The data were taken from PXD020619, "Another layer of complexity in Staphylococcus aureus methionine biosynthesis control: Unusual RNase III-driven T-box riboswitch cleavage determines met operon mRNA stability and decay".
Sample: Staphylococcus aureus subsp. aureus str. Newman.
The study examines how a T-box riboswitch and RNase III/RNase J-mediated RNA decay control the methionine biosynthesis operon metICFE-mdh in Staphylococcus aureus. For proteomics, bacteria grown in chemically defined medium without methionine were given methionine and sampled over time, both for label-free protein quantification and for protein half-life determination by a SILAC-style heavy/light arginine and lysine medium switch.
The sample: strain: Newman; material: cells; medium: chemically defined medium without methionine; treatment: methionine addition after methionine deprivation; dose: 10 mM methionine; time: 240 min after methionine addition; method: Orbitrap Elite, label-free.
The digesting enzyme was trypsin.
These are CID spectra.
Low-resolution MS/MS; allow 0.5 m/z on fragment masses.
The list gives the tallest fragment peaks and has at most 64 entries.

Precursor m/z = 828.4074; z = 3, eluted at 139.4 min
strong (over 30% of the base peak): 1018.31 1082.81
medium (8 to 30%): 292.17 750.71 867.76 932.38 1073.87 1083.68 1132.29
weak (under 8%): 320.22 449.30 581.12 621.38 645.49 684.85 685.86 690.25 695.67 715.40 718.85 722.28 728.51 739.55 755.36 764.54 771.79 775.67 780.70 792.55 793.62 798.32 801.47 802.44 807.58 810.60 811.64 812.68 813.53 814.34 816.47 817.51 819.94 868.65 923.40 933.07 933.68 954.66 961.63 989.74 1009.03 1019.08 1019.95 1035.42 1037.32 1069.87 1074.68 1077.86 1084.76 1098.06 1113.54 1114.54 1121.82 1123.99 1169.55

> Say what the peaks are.
y7 (775.67); y10 (1073.87); y14 2+ (750.71); y16 2+ (867.76); y17 2+ (932.38); y18 2+ (989.74); y19 2+ (1018.31); y20 2+ (1082.81); y21 2+ (1132.29); y21 3+ (755.36); b2 (320.22); b3 (449.30); a2 (292.17); y10 isotope (1074.68)

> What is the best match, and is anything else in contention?
  [Carbamidomethyl]-YVEGDESFPIESGIKDITDAIK, 85%